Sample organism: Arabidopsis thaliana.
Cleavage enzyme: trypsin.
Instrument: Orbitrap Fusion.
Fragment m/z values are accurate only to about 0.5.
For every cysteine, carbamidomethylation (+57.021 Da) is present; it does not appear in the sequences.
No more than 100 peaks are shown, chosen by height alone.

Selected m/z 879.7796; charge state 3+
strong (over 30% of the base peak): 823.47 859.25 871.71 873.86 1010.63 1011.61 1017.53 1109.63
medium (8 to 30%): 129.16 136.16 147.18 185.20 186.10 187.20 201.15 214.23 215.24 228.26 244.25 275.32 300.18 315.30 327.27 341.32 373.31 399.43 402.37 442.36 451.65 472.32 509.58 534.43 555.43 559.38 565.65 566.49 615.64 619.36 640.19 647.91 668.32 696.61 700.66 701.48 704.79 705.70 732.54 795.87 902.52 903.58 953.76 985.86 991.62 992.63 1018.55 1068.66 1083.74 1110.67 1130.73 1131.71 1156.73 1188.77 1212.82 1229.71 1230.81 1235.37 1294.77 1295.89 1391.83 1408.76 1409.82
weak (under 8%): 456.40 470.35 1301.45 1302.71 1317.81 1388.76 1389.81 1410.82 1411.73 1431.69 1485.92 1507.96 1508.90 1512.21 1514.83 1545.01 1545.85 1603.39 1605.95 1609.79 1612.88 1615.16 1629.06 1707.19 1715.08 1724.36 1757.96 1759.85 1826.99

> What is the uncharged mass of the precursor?
It comes to 2636.317 Da, via (m/z − 1.00728) × 3.

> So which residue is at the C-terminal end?
That is lysine (K).

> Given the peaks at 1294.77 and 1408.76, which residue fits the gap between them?
Gap: 113.99 | Match: asparagine (N) | Residue mass: 114.04

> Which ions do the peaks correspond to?
129.16 y1-H2O+; 136.16 imm Y; 147.18 y1+; 275.32 y2+; 402.37 b8++; 470.35 y12+++; 472.32 b5+; 555.43 y9++; 615.64 b12++; 619.36 b6+; 647.91 y11++; 704.79 y12++; 732.54 b7+; 823.47 y22+++; 873.86 precursor-H2O+++; 902.52 b9+; 953.76 y17++; 1010.63 y8+; 1011.61 y8+ iso1; 1017.53 b10+ or b19++; 1083.74 y19++; 1109.63 y9+; 1110.67 y9+ iso1; 1130.73 b11+; 1131.71 b11+ iso1; 1229.71 b12+; 1230.81 b12+ iso1; 1294.77 y11+; 1295.89 y11+ iso1; 1408.76 y12+; 1409.82 y12+ iso1; 1507.96 y13+

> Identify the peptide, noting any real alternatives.
LGPGM[Oxidation]M[Oxidation]IAVDLVNGQVYENTEVKK (0.98)

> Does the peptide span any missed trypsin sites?
1, on the C-terminal side of K23.